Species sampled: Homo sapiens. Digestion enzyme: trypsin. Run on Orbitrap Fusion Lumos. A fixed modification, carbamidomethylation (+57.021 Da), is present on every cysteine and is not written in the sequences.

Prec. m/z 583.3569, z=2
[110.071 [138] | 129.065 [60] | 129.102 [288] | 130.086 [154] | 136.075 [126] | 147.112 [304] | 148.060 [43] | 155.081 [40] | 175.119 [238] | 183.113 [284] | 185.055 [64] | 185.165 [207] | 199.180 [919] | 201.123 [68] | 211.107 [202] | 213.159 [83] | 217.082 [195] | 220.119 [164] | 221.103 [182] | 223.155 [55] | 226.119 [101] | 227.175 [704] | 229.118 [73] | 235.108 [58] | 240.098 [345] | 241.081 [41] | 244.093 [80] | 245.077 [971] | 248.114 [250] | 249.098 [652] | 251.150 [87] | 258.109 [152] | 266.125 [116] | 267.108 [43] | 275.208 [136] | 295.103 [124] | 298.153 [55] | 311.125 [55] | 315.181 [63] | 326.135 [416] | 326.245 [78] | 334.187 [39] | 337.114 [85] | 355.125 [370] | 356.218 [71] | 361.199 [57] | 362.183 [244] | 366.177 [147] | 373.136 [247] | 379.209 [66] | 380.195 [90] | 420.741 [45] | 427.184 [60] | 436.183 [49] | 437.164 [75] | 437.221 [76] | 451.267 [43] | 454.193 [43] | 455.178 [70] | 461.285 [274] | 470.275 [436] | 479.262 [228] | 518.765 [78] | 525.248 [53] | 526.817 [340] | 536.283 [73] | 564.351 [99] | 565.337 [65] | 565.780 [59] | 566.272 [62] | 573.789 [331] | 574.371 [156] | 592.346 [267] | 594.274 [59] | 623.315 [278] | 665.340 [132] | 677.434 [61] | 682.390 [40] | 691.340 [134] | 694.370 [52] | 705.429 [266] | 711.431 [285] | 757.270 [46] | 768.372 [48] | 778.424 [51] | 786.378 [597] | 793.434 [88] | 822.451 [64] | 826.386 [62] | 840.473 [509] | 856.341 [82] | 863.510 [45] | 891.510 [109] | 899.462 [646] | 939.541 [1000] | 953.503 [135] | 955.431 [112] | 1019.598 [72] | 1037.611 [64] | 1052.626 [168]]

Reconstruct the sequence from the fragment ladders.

The precursor ion (m/z 583.3569, charge 2+) has a neutral mass of 1164.699 Da.

y-ion series, C-terminus onward, starting at 19.018 (water plus a proton):
y1 147.112: +128.094 = K
y2 275.208: +128.096 = K
y3 461.285: +186.077 = W
y4 574.371: +113.086 = L/I
y5 711.431: +137.060 = H
y6 840.473: +129.042 = E
y7 939.541: +99.068 = V
y8 1052.626: +113.085 = L/I
From the last y ion to the whole peptide (MH+): 113.08 = L/I

b fragments, read from the N-terminus, starting with one proton (1.007):
b2 227.175: +226.168 = a gap consistent with L/I + L/I
b3 326.245: +99.070 = V
b5 592.346: +266.101 = maybe E + H; order not shown
b6 705.429: +113.083 = L/I
b7 891.510: +186.081 = W
b8 1019.598: +128.088 = K
From the last b ion to the whole peptide (MH+, less water): 128.10 = K

This spectrum was matched to LLVEHIWKK, which has a computed mass of 1164.702 Da. Caveat: nothing in these steps tells L from I.

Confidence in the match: near certain, 99%
Peak annotations:
mz,ion
147.112,y1
275.208,y2
461.285,y3
574.371,y4
711.431,y5
356.218,y5²⁺
840.473,y6
420.741,y6²⁺
939.541,y7
470.275,y7²⁺
1052.626,y8
526.817,y8²⁺
227.175,b2
326.245,b3
592.346,b5
705.429,b6
891.510,b7
1019.598,b8
129.102,y1-H2O
130.086,y1-NH3
199.180,a2
564.351,a5
677.434,a6
863.510,a7
362.183,internal-EHI-H2O
366.177,internal-VEH
380.195,internal-EHI
479.262,internal-LVEH
566.272,internal-EHIW
110.071,Imm-H